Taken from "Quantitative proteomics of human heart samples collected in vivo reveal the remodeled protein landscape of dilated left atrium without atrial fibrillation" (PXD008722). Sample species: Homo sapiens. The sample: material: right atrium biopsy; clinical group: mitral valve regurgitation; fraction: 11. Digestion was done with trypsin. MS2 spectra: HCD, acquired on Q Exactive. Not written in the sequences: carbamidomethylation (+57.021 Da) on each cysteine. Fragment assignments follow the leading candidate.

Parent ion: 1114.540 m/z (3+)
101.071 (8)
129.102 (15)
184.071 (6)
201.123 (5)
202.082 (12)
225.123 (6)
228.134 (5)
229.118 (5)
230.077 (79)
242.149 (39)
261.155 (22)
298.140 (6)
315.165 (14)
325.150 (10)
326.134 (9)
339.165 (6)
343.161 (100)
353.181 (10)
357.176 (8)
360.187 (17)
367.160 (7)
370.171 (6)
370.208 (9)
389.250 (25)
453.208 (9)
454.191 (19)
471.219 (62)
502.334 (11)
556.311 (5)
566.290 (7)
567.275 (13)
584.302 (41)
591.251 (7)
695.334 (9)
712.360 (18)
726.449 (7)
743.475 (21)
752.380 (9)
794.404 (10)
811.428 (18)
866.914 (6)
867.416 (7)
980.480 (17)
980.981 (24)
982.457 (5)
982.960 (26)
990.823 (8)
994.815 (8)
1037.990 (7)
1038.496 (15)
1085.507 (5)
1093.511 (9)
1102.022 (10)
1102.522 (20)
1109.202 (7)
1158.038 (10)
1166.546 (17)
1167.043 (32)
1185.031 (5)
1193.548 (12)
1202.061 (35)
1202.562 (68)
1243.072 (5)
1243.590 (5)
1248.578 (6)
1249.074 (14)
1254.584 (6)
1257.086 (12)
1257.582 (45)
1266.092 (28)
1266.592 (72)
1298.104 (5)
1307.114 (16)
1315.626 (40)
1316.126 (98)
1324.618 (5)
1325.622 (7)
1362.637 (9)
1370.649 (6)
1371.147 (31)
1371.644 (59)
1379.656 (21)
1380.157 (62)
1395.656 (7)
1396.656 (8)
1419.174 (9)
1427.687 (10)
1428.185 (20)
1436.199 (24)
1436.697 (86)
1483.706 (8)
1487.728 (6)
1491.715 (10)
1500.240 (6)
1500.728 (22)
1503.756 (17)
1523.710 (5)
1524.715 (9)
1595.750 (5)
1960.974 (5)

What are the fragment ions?
101.071 [imm Q], 129.102 [y1-H2O], 201.123 [internal-DL-CO], 202.082 [a2], 228.134 [internal-QV], 229.118 [internal-DL], 230.077 [b2], 242.149 [internal-LQ], 261.155 [y2], 315.165 [a3], 325.150 [b3-H2O], 326.134 [b3-NH3], 343.161 [b3], 357.176 [internal-DLQ], 370.208 [internal-QLQ], 389.250 [y3], 453.208 [b4-H2O], 454.191 [b4-NH3], 471.219 [b4], 502.334 [y4], 556.311 [a5], 566.290 [b5-H2O], 567.275 [b5-NH3], 584.302 [b5], 695.334 [b6-NH3], 712.360 [b6], 726.449 [y6-NH3], 743.475 [y6], 752.380 [y12(2+)], 794.404 [b7-NH3], 811.428 [b7], 866.914 [y14(2+)], 867.416 [y14(2+) 13C], 980.480 [y16(2+)], 980.981 [y16(2+) 13C], 1037.990 [y17(2+)], 1038.496 [y17(2+) 13C], 1093.511 [y18-NH3(2+)], 1102.022 [y18(2+)], 1102.522 [y18(2+) 13C], 1158.038 [y19-NH3(2+)], 1166.546 [y19(2+)], 1167.043 [y19(2+) 13C], 1193.548 [y20-NH3(2+)], 1202.061 [y20(2+)], 1202.562 [y20(2+) 13C], 1257.086 [y21-H2O(2+)], 1257.582 [y21-NH3(2+)], 1266.092 [y21(2+)], 1266.592 [y21(2+) 13C], 1307.114 [y22-NH3(2+)], 1315.626 [y22(2+)], 1316.126 [y22(2+) 13C], 1370.649 [y23-H2O(2+)], 1371.147 [y23-NH3(2+)], 1371.644 [y23-NH3(2+) 13C], 1379.656 [y23(2+)], 1380.157 [y23(2+) 13C], 1427.687 [y24-NH3(2+)], 1428.185 [y24-NH3(2+) 13C], 1436.199 [y24(2+)], 1491.715 [y25-NH3(2+)], 1503.756 [y12]

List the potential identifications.
NDLQLQVQAEQDNLNDAEERCDQLIKNK
Assignment confidence: 0.99
Competing matches: none

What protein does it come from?
Myosin-6 (MYH6, P13533), residues 887 to 914.

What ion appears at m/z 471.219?
m/z 471.219 = b4; the first 4 residues (NDLQ), charge 1+.

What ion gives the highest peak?
m/z 343.161 is b3: the first 3 residues (NDL), charge 1+.

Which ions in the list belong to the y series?
y2, y3, y4, y6, y12, y14, y16, y17, y18, y19, y20, y21, y22, y23 and y24.